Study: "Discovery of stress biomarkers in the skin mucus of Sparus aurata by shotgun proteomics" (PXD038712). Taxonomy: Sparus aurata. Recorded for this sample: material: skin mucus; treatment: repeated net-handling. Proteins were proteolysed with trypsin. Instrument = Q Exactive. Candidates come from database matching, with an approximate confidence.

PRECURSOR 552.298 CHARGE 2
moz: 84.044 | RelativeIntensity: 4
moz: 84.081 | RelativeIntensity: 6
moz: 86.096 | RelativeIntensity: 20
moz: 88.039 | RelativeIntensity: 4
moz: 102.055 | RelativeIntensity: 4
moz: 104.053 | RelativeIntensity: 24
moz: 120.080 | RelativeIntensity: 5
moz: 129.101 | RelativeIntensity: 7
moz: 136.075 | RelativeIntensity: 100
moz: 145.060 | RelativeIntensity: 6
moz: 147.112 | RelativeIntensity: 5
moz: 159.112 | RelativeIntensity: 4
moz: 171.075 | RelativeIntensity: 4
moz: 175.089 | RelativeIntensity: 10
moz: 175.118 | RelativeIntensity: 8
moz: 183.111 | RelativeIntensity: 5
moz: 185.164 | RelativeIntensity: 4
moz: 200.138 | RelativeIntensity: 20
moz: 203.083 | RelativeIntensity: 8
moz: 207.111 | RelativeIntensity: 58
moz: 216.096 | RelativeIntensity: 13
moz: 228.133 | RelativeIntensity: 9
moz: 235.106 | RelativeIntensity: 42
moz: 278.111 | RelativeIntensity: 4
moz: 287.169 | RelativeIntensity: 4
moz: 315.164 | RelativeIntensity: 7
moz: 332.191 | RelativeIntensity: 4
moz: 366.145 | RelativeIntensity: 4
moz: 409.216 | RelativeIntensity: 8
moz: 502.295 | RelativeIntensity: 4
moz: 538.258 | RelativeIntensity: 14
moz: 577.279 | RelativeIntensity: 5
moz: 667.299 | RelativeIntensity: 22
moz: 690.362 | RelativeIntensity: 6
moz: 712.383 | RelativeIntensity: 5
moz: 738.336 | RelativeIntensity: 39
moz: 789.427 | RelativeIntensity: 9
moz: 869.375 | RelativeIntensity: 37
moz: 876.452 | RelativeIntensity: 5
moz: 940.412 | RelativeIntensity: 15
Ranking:
1) SGAVVLSDDLK | probable
Modified residues: none; Calculated mass: 1102.5870 Da; Bond coverage: 6 of 10; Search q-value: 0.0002; Taxon: Sparus aurata; Order taken from the database: S1-G2, S7-L10
Peak assignments: 84.081 (Imm-K-17); 86.096 (Imm-L/I); 88.039 (Imm-D); 129.101 (y1-18); 145.060 (b2); 147.112 (y1); 216.096 (b3); 287.169 (a4); 315.164 (b4); 577.279 (y5); 690.362 (y6); 789.427 (y7)
Probably co-isolated: YAMAEEFSR, charge 2, m/z 552.24; its peaks: 175.118 (y1); 235.106 (b2); 366.145 (b3); 409.216 (y3); 538.258 (y4); 667.299 (y5); 738.336 (y6); 869.375 (y7); 940.412 (y8)